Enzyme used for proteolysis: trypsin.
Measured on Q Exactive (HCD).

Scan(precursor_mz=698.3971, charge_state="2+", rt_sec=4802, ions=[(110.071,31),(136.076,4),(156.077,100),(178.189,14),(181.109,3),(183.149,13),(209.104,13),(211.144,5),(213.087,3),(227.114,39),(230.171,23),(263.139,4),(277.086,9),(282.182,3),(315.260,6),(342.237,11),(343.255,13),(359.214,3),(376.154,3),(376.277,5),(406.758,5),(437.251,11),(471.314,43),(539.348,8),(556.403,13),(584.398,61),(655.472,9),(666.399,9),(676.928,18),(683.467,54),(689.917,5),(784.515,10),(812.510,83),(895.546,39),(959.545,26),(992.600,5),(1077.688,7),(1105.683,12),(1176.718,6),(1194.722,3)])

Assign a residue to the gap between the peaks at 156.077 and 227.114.
The residue matching the gap of 71.037 is alanine (A), residue mass 71.037.

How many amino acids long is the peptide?
Peptide length = 10 residues.

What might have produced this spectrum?
[TMT6plex]-LQIVEM[Oxidation]PLAH
ID confidence: almost certain, 99%

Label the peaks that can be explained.
110.071 Imm-H, 156.077 y1, 183.149 internal PL-CO, 209.104 y2-H2O, 211.144 internal PL, 227.114 y2, 230.171 intact tag, 277.086 internal EM[Oxidation], 282.182 internal PLA, 315.260 a1, 343.255 b1, 376.154 internal VEM[Oxidation], 437.251 y4, 471.314 b2, 556.403 a3, 584.398 b3, 655.472 a4, 666.399 p-CH4SO(2+), 683.467 b4, 784.515 a5, 812.510 b5, 895.546 b6-CH4SO, 959.545 b6, 992.600 b7-CH4SO, 1105.683 b8-CH4SO, 1176.718 b9-CH4SO